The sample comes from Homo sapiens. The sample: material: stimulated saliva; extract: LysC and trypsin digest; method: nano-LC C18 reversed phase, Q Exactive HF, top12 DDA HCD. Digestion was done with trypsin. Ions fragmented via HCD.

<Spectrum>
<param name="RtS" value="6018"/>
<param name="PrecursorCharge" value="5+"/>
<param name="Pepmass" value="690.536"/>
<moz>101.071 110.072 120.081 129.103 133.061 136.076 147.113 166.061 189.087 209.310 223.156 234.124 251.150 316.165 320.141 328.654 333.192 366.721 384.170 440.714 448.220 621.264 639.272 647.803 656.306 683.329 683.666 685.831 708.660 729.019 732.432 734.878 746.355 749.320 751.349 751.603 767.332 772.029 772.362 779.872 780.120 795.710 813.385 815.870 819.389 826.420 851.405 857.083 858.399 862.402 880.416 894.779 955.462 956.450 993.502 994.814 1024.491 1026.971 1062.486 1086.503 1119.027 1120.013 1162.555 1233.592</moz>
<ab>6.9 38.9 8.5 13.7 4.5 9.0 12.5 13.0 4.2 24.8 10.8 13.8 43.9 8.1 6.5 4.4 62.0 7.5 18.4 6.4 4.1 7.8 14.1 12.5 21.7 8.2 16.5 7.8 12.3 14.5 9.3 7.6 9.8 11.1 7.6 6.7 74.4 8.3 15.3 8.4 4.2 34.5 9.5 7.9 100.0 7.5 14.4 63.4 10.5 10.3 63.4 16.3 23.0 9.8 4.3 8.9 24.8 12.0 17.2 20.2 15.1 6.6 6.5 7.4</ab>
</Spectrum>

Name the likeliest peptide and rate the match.
LHSEGDQLLAAEHPGRNSIEAHMEAVHADWK
Match confidence: 0.99

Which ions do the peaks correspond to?
101.071 -> immonium Q, 110.072 -> immonium H, 129.103 -> y1-18, 147.113 -> y1, 223.156 -> a2, 251.150 -> b2, 316.165 -> y2-17, 320.141 -> b6^2, 333.192 -> y2, 384.170 -> b7^2, 440.714 -> b8^2, 448.220 -> y3, 621.264 -> b6-18, 639.272 -> b6, 647.803 -> y11^2, 683.329 -> y18^3, 683.666 -> y18^3+i, 729.019 -> y19^3, 749.320 -> b7-18, 767.332 -> b7, 772.029 -> y20^3, 772.362 -> y20^3+i, 795.710 -> y21^3, 819.389 -> y22^3, 826.420 -> y7, 857.083 -> y23^3, 862.402 -> b8-18, 880.416 -> b8, 894.779 -> y24^3, 955.462 -> y8, 993.502 -> b9, 994.814 -> y27^3, 1024.491 -> y18^2, 1086.503 -> y9

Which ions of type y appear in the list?
y1, y2, y3, y7, y8, y9, y11, y18, y19, y20, y21, y22, y23, y24 and y27.

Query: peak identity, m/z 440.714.
That peak, m/z 440.714, is b8^2: the first 8 residues (LHSEGDQL), charge 2+.

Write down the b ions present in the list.
b2, b6, b7, b8 and b9.